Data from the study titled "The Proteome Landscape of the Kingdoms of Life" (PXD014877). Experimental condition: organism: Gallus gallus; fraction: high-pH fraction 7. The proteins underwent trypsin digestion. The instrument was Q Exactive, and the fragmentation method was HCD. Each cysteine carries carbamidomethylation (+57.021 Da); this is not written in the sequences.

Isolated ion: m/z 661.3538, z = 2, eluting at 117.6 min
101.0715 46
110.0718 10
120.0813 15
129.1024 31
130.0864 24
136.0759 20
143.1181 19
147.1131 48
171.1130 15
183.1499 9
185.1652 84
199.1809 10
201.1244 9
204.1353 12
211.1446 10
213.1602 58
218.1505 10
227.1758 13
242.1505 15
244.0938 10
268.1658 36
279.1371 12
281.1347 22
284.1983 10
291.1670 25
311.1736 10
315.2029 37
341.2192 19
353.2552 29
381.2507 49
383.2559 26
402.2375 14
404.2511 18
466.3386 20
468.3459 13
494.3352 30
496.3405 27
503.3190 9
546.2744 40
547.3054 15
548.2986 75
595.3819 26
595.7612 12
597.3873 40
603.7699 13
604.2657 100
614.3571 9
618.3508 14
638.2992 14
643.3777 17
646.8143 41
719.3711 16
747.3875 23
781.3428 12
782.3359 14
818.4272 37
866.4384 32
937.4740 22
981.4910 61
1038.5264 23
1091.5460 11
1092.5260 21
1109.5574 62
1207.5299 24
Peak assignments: 101.07: Imm-Q; 129.10: y1-H2O; 130.09: y1-NH3; 136.08: Imm-Y; 147.11: y1; 185.17: a2; 204.14: y2; 213.16: b2; 291.17: y3; 341.22: b3; 404.25: y4; 503.32: y5; 546.27: y10-H2O++; 618.35: y6; 747.39: y7; 818.43: y8; 981.49: y9; 1091.55: y10-H2O; 1092.53: y10-NH3; 1109.56: y10
Suggested sequence: VLQYAEDVLSGK [99%]
Formula: C59H96N14O20 | Calculated mass: 1320.6925 Da | Mass error: +0.4 ppm | Cleavages seen: 10 of 11 | Measured neutral mass: 1320.693 Da | Order not shown by the fragments: V1-L2